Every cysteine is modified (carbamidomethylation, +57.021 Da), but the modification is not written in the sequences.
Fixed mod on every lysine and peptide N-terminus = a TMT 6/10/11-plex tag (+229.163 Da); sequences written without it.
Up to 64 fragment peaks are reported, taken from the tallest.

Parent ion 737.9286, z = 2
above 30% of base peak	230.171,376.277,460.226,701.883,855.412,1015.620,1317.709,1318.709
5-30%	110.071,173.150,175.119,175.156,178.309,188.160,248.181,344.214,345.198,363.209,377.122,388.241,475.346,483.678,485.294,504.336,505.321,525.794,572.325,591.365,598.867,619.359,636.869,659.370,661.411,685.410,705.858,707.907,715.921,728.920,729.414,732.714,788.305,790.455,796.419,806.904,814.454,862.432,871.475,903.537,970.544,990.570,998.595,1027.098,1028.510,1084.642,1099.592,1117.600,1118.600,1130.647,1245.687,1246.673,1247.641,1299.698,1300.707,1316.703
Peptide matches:
* PGTSIEGVEK | high
Chemical formula: C59[13C]8H113N13[15N]2O21
Matched intensity: 29%
Cleavages seen: 7 of 9
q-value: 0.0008
Observed mass: 1473.843 Da
Peptide ends: one end was not made by the enzyme
Residues whose order the peaks leave open: P1-T3
Ions assigned:
mz,ion
230.171,whole tag
376.277,y1
485.294,b3
505.321,y2
572.325,b4
661.411,y4
685.410,b5
728.920,parent-H2O++
729.414,parent-NH3++
790.455,y5
814.454,b6
871.475,b7
903.537,y6
970.544,b8
990.570,y7
1099.592,b9

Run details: The sample material stems from Arabidopsis thaliana. Digestion was done with trypsin. Instrument = Orbitrap Fusion Lumos; fragmentation = HCD.